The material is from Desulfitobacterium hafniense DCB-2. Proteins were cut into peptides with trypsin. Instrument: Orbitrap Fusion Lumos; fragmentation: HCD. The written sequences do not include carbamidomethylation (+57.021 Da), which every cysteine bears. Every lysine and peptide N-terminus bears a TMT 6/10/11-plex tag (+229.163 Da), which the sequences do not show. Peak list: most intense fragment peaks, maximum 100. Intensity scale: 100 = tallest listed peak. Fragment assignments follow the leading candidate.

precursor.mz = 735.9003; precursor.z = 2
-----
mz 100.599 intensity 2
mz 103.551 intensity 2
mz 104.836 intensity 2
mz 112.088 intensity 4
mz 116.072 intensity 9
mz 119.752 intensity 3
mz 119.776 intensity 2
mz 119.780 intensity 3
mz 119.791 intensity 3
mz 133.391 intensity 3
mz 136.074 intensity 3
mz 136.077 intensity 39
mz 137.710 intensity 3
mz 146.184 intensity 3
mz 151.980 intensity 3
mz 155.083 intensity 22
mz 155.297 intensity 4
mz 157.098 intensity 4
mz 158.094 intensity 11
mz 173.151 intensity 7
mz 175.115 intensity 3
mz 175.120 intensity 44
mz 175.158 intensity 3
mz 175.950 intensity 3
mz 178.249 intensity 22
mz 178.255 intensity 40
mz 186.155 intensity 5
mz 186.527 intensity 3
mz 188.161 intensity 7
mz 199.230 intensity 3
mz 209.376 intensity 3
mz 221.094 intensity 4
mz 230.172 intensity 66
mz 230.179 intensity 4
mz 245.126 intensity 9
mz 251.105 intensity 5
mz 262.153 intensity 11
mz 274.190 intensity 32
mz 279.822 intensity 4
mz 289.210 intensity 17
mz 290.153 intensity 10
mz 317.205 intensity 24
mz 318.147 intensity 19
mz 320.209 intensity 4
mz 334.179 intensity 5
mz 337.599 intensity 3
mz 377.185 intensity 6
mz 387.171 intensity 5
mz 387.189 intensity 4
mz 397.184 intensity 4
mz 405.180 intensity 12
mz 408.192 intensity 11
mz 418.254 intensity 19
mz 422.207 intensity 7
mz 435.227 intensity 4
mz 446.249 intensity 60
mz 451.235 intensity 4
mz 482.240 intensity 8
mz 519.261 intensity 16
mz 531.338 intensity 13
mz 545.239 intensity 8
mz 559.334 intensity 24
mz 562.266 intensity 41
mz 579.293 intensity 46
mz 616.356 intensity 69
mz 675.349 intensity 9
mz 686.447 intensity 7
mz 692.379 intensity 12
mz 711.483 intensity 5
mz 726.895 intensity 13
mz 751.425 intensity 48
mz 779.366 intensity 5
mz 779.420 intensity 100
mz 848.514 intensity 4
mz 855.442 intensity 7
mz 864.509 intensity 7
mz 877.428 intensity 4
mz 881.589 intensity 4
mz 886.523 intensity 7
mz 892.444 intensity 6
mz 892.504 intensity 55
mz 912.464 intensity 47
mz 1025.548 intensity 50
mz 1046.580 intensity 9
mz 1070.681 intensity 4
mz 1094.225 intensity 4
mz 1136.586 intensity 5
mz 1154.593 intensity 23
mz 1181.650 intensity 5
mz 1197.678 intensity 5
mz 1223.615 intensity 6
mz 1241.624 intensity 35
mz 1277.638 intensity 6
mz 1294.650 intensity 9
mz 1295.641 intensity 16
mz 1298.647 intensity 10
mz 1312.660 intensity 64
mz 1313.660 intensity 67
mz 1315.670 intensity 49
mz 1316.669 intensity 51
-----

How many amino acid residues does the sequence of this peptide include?
11 residues long.

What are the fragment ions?
y1 at 175.120 | y2 at 262.153 | y4 at 482.240 | y5 at 579.293 | y5++ at 290.153 | y6 at 692.379 | y7 at 855.442 | y8 at 912.464 | y9 at 1025.548 | y10 at 1154.593 | b1 at 317.205 | b2 at 446.249 | b3 at 559.334 | b4 at 616.356 | b5 at 779.420 | b6 at 892.504 | b8 at 1046.580 | y1-NH3 at 158.094 | y2-NH3 at 245.126 | y3-NH3 at 408.192 | y5-NH3 at 562.266 | y6-NH3 at 675.349 | y10-H2O at 1136.586 | a1 at 289.210 | a2 at 418.254 | a3 at 531.338 | a5 at 751.425 | a6 at 864.509 | precursor-H2O++ at 726.895 | PG internal at 155.083 | GY internal at 221.094 | YS internal at 251.105 | PGY internal at 318.147 | IGY internal at 334.179 | PGYS internal at 405.180 | immonium R-NH3 at 112.088 | immonium Y at 136.077 | tag ion at 230.172

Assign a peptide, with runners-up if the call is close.
SEIGYLPGYSR, very strong, 99%

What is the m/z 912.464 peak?
At m/z 912.464 the ion is y8, which denotes the last 8 residues (GYLPGYSR), charge 1+.

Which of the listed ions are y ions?
y1, y2, y4, y5, y6, y7, y8, y9 and y10.